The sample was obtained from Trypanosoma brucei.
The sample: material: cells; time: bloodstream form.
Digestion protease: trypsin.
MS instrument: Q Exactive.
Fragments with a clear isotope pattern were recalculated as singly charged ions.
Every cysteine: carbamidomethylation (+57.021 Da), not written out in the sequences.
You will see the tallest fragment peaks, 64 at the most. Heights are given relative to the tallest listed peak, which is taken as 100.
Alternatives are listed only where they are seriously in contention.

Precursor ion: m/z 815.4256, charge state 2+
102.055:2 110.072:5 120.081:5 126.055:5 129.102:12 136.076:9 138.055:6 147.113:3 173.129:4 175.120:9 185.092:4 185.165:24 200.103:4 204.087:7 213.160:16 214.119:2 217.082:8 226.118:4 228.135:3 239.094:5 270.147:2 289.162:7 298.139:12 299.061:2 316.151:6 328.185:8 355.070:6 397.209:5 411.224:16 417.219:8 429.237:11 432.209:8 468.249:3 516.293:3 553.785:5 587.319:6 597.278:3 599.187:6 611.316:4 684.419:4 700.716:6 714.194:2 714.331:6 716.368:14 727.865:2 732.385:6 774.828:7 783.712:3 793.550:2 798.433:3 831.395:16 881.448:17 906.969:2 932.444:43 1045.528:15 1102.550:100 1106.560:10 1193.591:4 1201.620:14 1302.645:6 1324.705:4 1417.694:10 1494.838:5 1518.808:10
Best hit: IVDTVGLTDEAVQGGR (confidence 0.99)
Modifications: none | Precursor mass error: -0.2 ppm | Explained intensity: 62% | Species: Trypanosoma brucei | Residues the ladder does not order: I1-V2
Interpreted peaks: Imm-E 102.055; y1 175.120; a2 185.165; b2 213.160; int(DT) 217.082; int(VQ) 228.135; y3 289.162; int(VDT-H2O) 298.139; int(VDT) 316.151; b3 328.185; b4-H2O 411.224; y4 417.219; b4 429.237; y5 516.293; y6 587.319; y7 716.368; y8 831.395; y9 932.444; y10 1045.528; y11 1102.550; y12 1201.620; y14 1417.694